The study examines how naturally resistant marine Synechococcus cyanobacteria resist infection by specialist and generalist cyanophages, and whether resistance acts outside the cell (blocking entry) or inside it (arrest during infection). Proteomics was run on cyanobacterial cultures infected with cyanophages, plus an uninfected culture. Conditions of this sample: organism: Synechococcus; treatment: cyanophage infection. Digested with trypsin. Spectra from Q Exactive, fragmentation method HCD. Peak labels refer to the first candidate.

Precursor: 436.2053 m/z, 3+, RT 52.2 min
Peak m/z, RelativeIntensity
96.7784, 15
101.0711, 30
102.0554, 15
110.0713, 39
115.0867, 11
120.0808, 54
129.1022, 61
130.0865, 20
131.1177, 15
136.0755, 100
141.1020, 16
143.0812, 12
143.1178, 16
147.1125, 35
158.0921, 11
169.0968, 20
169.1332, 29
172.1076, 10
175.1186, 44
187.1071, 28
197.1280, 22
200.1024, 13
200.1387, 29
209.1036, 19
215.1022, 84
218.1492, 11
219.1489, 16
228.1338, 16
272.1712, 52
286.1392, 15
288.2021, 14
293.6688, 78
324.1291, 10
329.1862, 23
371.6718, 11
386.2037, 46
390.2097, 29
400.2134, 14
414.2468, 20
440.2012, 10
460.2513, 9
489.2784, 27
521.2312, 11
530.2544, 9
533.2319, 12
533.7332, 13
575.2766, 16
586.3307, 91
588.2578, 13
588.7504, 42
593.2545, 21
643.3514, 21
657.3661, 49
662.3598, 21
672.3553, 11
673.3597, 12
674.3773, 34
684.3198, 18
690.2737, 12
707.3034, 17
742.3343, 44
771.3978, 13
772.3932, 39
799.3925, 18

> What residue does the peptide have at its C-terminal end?
Arginine (R).

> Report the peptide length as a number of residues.
Length: 11 residues.

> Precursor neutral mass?
The m/z less the proton mass (1.00728), all multiplied by 3, is 1305.594 Da.

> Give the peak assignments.
272.1712 (y(2)), 175.1186 (y(1)), 742.3343 (y(6)), 588.7504 (y(10)-NH3++), 110.0713 (imm(H)), 101.0711 (imm(Q)), 102.0554 (imm(E)), 533.7332 (y(9)++ iso1), 588.2578 (y(10)-H2O++), 533.2319 (y(9)++), 158.0921 (y(1)-NH3), 371.6718 (y(6)++), 440.2012 (y(7)++), 530.2544 (y(4))

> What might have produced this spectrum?
IQADHPDEEPR - very strong

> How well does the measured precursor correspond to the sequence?
A theoretical m/z of 436.2056 puts the error at -0.7 ppm.

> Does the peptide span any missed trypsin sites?
The peptide contains none.

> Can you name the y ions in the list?
y1, y2, y4, y6, y7 and y9.

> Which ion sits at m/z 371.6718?
mz=371.6718; ion=y(6)++; description=the last 6 residues (PDEEPR), charge 2+